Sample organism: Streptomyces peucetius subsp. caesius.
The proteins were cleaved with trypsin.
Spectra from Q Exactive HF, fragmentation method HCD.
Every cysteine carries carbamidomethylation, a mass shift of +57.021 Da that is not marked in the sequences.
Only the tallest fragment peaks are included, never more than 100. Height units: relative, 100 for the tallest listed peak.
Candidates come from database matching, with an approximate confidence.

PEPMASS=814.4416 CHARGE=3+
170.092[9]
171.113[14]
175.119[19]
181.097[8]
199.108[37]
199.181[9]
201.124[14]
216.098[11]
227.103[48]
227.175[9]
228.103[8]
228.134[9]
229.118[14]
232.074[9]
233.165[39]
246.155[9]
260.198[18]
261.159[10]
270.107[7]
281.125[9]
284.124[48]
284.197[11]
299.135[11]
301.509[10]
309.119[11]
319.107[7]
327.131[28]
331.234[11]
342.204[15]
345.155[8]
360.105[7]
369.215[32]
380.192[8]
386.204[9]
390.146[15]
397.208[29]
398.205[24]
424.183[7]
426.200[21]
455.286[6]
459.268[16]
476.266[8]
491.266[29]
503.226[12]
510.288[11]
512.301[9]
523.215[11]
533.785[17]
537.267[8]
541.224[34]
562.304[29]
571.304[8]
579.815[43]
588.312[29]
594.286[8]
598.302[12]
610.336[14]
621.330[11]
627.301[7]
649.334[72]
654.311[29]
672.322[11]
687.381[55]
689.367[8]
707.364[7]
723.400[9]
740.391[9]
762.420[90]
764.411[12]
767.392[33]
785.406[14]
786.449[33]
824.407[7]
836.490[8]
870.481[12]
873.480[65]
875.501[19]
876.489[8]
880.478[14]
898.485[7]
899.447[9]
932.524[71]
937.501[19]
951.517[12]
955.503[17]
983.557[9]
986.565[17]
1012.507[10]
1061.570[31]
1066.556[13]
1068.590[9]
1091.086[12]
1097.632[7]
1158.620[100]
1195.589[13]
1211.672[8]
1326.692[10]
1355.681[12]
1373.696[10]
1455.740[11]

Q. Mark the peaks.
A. 260.198 (y2 +IK), 331.234 (y3 +A), 491.266 (y4 +C), 562.304 (y5 +A), 649.334 (y6 +S), 762.420 (y7 +I), 875.501 (y8 +I), 932.524 (y9 +G), 1061.570 (y10 +E), 1158.620 (y11 +P), 579.815 (y11^2+), 1373.696 (y14 +GGT), 672.322 (b7), 785.406 (b8 +L), 898.485 (b9 +L), 955.503 (b10 +G), 1068.590 (b11 +I), 571.304 (y11-17^2+), 621.330 (y12-18^2+), 876.489 (y18-18^2+), 270.107 (b3-18), 327.131 (b4-18), 426.200 (b5-18), 541.224 (b6-18), 654.311 (b7-18), 767.392 (b8-18), 880.478 (b9-18), 937.501 (b10-18), 171.113 (internal-LG), 181.097 (internal-TP-18), 199.108 (internal-TP), 199.181 (internal-LL-28), 201.124 (internal-IS), 216.098 (internal-GTG), 227.103 (internal-PE), 227.175 (internal-LL), 228.134 (internal-GIG), 229.118 (internal-DL), 232.074 (internal-AC), 284.124 (internal-PEG), 284.197 (internal-LLG), 319.107 (internal-SAC), 342.204 (internal-DLL), 390.146 (internal-SACA), 397.208 (internal-PEGI), 455.286 (internal-DLLL)

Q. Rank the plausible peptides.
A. EGTGVDLLLGIGGTPEGIISACAIK
Chance of being right: 99%

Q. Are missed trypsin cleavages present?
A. No missed cleavages.